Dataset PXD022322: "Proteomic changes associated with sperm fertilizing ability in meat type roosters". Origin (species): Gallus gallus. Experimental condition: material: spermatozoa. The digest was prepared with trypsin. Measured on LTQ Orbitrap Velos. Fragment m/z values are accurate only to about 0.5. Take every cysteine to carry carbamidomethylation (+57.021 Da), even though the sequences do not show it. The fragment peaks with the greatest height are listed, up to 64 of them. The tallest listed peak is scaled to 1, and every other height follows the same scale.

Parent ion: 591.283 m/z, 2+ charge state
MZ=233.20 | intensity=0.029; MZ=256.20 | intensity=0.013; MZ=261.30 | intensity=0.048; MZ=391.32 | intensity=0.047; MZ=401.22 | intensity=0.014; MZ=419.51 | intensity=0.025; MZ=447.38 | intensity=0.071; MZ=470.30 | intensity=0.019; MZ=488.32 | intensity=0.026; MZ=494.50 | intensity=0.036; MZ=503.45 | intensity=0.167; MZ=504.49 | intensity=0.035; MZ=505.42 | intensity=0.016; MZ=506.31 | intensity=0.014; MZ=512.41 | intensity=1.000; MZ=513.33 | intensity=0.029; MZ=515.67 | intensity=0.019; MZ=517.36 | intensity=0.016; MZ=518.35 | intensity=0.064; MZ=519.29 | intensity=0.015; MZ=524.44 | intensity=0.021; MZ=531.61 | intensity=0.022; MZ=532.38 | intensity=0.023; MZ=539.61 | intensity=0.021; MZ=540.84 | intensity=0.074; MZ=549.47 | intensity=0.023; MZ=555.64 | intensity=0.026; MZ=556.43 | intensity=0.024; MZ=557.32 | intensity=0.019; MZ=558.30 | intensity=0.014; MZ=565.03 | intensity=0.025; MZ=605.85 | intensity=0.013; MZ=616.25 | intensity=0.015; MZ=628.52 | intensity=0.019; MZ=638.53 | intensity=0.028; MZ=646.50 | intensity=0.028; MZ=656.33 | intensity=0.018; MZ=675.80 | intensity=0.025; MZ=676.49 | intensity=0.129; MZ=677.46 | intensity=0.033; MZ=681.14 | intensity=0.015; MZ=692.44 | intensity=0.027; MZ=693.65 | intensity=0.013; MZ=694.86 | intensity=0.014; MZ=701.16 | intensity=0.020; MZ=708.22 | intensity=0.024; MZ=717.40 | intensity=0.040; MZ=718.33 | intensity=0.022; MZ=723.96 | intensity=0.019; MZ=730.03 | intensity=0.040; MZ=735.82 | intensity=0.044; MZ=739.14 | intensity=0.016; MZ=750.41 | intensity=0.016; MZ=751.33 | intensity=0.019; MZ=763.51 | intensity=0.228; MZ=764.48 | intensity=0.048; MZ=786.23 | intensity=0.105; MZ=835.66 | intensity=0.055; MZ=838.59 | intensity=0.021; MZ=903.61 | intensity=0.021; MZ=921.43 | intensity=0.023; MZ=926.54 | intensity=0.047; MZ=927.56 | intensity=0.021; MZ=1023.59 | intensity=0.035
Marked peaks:
261.30	y2
391.32	a4
447.38	y3
488.32	b5-H2O
503.45	y9-H2O^2
512.41	y9^2
518.35	y4
519.29	y4 isotope
540.84	y10^2
646.50	b7-H2O
676.49	y6
677.46	y6 isotope
717.40	b8-H2O
718.33	b8-H2O isotope
763.51	y7
764.48	y7 isotope
903.61	b9-H2O
921.43	b9
926.54	y8
927.56	y8 isotope
1023.59	y9
Candidate: TGPYSSAAWNK
Estimated probability: 0.99
Other candidates: none
Elemental formula: C53H76N14O17 | Monoisotopic mass: 1180.5513 Da | Explained intensity: 68% | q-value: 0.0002 | Protein match: Sperm microtubule inner protein 6 (C9orf24, A0A8V0Y8P9) | Organism: Gallus gallus